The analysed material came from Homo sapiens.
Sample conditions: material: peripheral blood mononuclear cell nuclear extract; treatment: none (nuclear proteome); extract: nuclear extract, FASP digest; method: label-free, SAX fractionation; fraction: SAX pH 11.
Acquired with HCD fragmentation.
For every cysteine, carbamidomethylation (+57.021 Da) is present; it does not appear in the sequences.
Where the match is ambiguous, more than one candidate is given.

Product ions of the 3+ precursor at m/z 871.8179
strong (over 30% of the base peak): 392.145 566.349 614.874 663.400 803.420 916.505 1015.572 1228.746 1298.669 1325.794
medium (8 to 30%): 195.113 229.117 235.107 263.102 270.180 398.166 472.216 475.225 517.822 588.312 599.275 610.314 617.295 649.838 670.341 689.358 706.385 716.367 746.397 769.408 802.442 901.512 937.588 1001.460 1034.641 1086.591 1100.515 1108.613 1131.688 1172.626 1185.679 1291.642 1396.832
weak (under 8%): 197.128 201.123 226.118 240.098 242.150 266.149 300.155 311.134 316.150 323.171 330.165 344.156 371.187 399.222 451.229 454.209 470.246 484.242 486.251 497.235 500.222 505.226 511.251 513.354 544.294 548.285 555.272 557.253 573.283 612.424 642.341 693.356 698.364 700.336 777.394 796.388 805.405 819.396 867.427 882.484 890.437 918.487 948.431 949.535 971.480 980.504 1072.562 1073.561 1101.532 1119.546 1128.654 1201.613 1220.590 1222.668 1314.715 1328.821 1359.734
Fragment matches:
- y4, 513.35
- y5 +V, 612.42
- y8 +PVE, 937.59
- y9 +P, 1034.64
- y9++, 517.82
- y10 +P, 1131.69
- y10++, 566.35
- y11 +P, 1228.75
- y11++, 614.87
- y12 +P, 1325.79
- y12++, 663.40
- y13 +A, 1396.83
- y18++, 949.54
- y22++, 1172.63
- b3 +AVV, 270.18
- b4 +E, 399.22
- b5 +S, 486.25
- b6 +M, 617.30
- b7 +V, 716.37
- b6-H2O, 599.28
- b7-H2O, 698.36
- b10-H2O, 971.48
- b11-H2O, 1100.52
- int. APP, 266.15
- int. EVA, 300.16
- int. VES, 316.15
- int. TEV, 330.17
Proposed peptide: AVVESMVTATEVAPPPPPVEVPIRK
Confidence in the match: 0.99
Other possibilities: none found
Modified residues: none
Chemical formula: C118H197N29O35S
Calculated mass: 2612.4248 Da
Mass error: +2.7 ppm
Bond coverage: 13 of 24
Protein: Chromodomain-helicase-DNA-binding protein 4 (CHD4, Q14839)
Protein positions: 235-259
Neutral mass: 2612.432 Da
Order taken from the database: A1-V3, T8-V12, P18-E20, P22-K25